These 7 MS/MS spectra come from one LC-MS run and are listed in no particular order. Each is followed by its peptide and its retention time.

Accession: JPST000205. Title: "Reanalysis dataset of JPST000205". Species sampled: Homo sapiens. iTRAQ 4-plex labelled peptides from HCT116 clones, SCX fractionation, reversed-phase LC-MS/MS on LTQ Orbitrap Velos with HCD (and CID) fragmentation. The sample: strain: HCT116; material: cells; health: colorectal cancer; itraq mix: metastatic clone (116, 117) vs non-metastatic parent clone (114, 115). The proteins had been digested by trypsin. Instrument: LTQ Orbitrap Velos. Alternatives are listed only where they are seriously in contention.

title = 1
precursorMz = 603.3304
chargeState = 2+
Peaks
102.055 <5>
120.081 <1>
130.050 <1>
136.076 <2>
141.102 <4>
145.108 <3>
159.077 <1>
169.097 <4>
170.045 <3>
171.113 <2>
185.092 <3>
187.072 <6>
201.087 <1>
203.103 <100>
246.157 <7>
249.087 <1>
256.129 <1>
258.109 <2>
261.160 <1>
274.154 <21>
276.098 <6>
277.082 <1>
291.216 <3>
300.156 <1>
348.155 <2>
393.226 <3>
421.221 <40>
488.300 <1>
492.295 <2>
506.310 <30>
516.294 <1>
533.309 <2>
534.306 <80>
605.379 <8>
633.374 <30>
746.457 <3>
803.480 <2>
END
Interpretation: [+144.1021]-EFLVLGEAPS
Match confidence: confident, 99%
Runners-up: none in contention
Peaks accounted for: 203.10 -> y2 | 274.15 -> b1 | 421.22 -> b2 | 534.31 -> b3 | 633.37 -> b4 | 746.46 -> b5 | 803.48 -> b6 | 185.09 -> y2-H2O | 256.13 -> y3-H2O | 516.29 -> b3-H2O | 246.16 -> a1 | 393.23 -> a2 | 506.31 -> a3 | 605.38 -> a4 | 141.10 -> int AP-CO | 159.08 -> int GE-CO | 169.10 -> int AP | 171.11 -> int LG | 187.07 -> int GE | 201.09 -> int EA | 258.11 -> int GEA | 261.16 -> int FL | 300.16 -> int LGE | 102.06 -> immonium E | 120.08 -> immonium F | 145.11 -> cleaved tag
RT (min): 90.1

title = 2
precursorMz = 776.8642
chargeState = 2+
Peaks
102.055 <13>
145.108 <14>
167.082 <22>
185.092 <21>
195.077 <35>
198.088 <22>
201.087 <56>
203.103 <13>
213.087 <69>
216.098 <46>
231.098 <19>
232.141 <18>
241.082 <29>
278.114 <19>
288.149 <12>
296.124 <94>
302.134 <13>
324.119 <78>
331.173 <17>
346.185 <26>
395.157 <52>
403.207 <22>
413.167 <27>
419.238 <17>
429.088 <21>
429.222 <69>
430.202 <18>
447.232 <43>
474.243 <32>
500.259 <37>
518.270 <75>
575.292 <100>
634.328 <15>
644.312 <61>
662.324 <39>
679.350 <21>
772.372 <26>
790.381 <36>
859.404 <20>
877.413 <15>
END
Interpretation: [+144.1021]-SNTAGSQSQVETEA
Match confidence: confident, 99%
Runners-up: none in contention
Peaks accounted for: 232.14 -> b1 | 346.19 -> b2 | 447.23 -> b3 | 518.27 -> b4 | 575.29 -> b5 | 662.32 -> b6 | 790.38 -> b7 | 877.41 -> b8 | 201.09 -> y2-H2O | 302.13 -> y3-H2O | 429.22 -> b3-H2O | 430.20 -> b3-NH3 | 500.26 -> b4-H2O | 644.31 -> b6-H2O | 772.37 -> b7-H2O | 859.40 -> b8-H2O | 419.24 -> a3 | 634.33 -> a6 | 198.09 -> int NT-H2O | 203.10 -> int ET-CO | 213.09 -> int ET-H2O | 216.10 -> int NT | 231.10 -> int ET | 102.06 -> immonium E | 145.11 -> cleaved tag
RT (min): 15.8

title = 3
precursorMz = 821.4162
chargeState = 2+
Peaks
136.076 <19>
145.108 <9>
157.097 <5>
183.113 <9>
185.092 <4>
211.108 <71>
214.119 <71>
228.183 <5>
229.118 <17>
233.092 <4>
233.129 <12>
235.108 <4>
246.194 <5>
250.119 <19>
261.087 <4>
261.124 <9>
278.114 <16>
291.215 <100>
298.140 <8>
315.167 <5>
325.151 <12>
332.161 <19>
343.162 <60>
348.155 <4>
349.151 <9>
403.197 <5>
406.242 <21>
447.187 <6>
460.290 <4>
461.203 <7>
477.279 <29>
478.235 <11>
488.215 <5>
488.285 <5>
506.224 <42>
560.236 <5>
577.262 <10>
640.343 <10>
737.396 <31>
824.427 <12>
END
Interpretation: [+42.0106]-SVNYAAGLSPYADK[+144.1021]
Match confidence: confident, 99%
Runners-up: none in contention
Peaks accounted for: 291.22 -> y1 | 406.24 -> y2 | 477.28 -> y3 | 640.34 -> y4 | 737.40 -> y5 | 824.43 -> y6 | 229.12 -> b2 | 343.16 -> b3 | 506.22 -> b4 | 577.26 -> b5 | 211.11 -> b2-H2O | 325.15 -> b3-H2O | 488.22 -> b4-H2O | 560.24 -> b5-NH3 | 315.17 -> a3 | 157.10 -> int SP-CO | 185.09 -> int SP | 214.12 -> int VN | 233.13 -> int PY-CO | 235.11 -> int YA | 250.12 -> int NY-CO | 261.12 -> int PY | 278.11 -> int NY | 332.16 -> int PYA | 348.16 -> int SPY | 349.15 -> int NYA | 447.19 -> int PYAD | 136.08 -> immonium Y | 145.11 -> cleaved tag
RT (min): 74.9

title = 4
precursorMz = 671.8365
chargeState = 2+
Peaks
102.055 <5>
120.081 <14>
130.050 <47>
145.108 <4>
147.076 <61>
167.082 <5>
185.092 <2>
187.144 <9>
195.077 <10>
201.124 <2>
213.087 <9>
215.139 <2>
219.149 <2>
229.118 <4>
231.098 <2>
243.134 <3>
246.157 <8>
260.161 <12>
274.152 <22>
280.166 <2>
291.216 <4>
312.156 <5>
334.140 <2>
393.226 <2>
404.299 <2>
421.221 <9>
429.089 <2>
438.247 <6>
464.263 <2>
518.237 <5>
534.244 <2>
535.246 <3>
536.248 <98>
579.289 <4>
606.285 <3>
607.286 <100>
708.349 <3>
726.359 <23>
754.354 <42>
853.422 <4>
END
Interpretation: [+144.1021]-EFDAFVETLQ
Match confidence: confident, 99%
Runners-up: none in contention
Peaks accounted for: 147.08 -> y1 | 260.16 -> y2 | 274.15 -> b1 | 421.22 -> b2 | 536.25 -> b3 | 607.29 -> b4 | 754.35 -> b5 | 853.42 -> b6 | 130.05 -> y1-NH3 | 243.13 -> y2-NH3 | 518.24 -> b3-H2O | 246.16 -> a1 | 393.23 -> a2 | 579.29 -> a4 | 726.36 -> a5 | 187.14 -> int TL-CO | 201.12 -> int VE-CO | 213.09 -> int ET-H2O | 215.14 -> int TL | 229.12 -> int VE | 231.10 -> int ET | 334.14 -> int FDA | 102.06 -> immonium E | 120.08 -> immonium F | 145.11 -> cleaved tag
RT (min): 104.3

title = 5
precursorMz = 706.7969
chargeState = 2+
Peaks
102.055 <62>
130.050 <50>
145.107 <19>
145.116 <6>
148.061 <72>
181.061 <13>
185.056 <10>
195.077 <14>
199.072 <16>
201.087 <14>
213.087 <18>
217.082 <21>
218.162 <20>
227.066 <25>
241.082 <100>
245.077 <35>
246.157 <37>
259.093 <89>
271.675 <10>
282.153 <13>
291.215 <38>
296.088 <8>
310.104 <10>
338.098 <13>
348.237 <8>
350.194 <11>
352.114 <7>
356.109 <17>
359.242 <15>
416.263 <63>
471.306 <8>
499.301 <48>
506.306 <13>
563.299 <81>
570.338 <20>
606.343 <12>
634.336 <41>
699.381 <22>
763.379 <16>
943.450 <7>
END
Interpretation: [+144.1021]-TLGM[+15.9949]AEEDEEE
Match confidence: confident, 99%
Runners-up: none in contention
Peaks accounted for: 148.06 -> y1 | 246.16 -> b1 | 359.24 -> b2 | 416.26 -> b3 | 563.30 -> b4 | 634.34 -> b5 | 763.38 -> b6 | 130.05 -> y1-H2O | 259.09 -> y2-H2O | 499.30 -> b4-CH4SO | 570.34 -> b5-CH4SO | 699.38 -> b6-CH4SO | 943.45 -> b8-CH4SO | 218.16 -> a1 | 606.34 -> a5 | 201.09 -> int AE | 217.08 -> int ED-CO | 227.07 -> int ED-H2O | 245.08 -> int ED | 102.06 -> immonium E
RT (min): 32.6

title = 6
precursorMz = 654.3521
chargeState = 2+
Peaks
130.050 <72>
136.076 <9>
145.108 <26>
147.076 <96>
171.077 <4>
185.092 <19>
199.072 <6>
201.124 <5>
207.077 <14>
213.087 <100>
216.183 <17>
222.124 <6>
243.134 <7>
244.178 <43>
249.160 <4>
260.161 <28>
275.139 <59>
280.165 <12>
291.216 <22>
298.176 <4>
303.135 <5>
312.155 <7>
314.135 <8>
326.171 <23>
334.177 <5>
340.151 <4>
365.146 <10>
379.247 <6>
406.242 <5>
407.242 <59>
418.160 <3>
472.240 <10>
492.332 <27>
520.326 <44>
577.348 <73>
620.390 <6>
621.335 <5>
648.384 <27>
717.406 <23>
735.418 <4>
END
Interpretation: [+144.1021]-VYLGASTPDLQ
Match confidence: confident, 99%
Runners-up: none in contention
Peaks accounted for: 147.08 -> y1 | 260.16 -> y2 | 472.24 -> y4 | 244.18 -> b1 | 407.24 -> b2 | 520.33 -> b3 | 577.35 -> b4 | 648.38 -> b5 | 735.42 -> b6 | 130.05 -> y1-NH3 | 243.13 -> y2-NH3 | 717.41 -> b6-H2O | 216.18 -> a1 | 379.25 -> a2 | 492.33 -> a3 | 620.39 -> a5 | 185.09 -> int PD-CO | 213.09 -> int PD | 314.14 -> int TPD | 326.17 -> int PDL | 334.18 -> int YLG | 136.08 -> immonium Y
RT (min): 70.9

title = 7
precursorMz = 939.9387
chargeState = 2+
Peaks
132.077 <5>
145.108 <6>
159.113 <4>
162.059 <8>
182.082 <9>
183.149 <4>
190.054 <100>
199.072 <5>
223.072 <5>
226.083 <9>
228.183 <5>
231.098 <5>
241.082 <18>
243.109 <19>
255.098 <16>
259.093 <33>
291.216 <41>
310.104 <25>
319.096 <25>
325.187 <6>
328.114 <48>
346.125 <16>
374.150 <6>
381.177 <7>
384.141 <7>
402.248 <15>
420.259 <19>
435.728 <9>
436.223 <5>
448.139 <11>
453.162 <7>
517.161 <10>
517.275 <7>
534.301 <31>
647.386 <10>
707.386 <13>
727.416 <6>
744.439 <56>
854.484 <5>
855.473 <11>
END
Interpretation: [+42.0106]-M[+15.9949]EESVNQMQPLNEK[+144.1021]
Match confidence: confident, 99%
Runners-up: none in contention
Peaks accounted for: 291.22 -> y1 | 420.26 -> y2 | 534.30 -> y3 | 647.39 -> y4 | 744.44 -> y5 | 190.05 -> b1 | 319.10 -> b2 | 448.14 -> b3 | 402.25 -> y2-H2O | 517.28 -> y3-NH3 | 727.42 -> y5-NH3 | 854.48 -> y6-H2O | 855.47 -> y6-NH3 | 255.10 -> b2-CH4SO | 384.14 -> b3-CH4SO | 517.16 -> b4-H2O | 162.06 -> a1 | 231.10 -> int EE-CO | 241.08 -> int EE-H2O | 243.11 -> int NQ | 259.09 -> int EE | 325.19 -> int PLN | 328.11 -> int EES-H2O | 346.13 -> int EES | 374.15 -> int NQM | 145.11 -> cleaved tag
RT (min): 56.2